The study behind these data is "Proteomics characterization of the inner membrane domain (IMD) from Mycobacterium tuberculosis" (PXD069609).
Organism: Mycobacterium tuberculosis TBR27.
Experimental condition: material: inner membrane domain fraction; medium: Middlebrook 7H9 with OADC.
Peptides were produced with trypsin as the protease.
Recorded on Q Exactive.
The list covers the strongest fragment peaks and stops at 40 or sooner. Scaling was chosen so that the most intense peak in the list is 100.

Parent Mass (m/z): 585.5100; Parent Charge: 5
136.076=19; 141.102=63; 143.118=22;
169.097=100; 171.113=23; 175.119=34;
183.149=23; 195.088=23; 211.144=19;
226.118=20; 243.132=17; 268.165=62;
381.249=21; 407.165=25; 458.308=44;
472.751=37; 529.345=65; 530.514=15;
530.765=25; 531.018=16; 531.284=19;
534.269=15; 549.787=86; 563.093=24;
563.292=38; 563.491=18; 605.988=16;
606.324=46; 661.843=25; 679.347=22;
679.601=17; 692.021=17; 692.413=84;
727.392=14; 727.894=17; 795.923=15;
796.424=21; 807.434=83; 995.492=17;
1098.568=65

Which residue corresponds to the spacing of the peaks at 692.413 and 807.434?
Spacing 115.021 -> aspartate (D), residue mass 115.027.

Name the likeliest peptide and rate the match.
* IPAVLYGHGAEPQHLELPGHDYAAVLR (very strong)

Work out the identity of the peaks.
Y immonium = 136.076, int(PA-CO) = 141.102, int(AV-CO) = 143.118, int(PA) = 169.097, int(AV) = 171.113, y1 = 175.119, a2 = 183.149, int(GH) = 195.088, b2 = 211.144, int(PQ) = 226.118, int(LE) = 243.132, int(PAV) = 268.165, b4 = 381.249, int(PGHD) = 407.165, y4 = 458.308, y8++ = 472.751, y5 = 529.345, y10++ = 549.787, y16+++ = 605.988, y11++ = 606.324, y12-H2O++ = 661.843, y6 = 692.413, y13++ = 727.392, y13++ iso1 = 727.894, y14++ = 795.923, y14++ iso1 = 796.424, y7 = 807.434, y10 = 1098.568

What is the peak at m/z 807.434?
Assignment for m/z 807.434: y7, i.e. the last 7 residues (DYAAVLR), charge 1+.

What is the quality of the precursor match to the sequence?
From the calculated m/z, 585.5101, an error of -0.2 ppm follows.

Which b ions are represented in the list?
b2 and b4.

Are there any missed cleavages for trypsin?
No missed sites.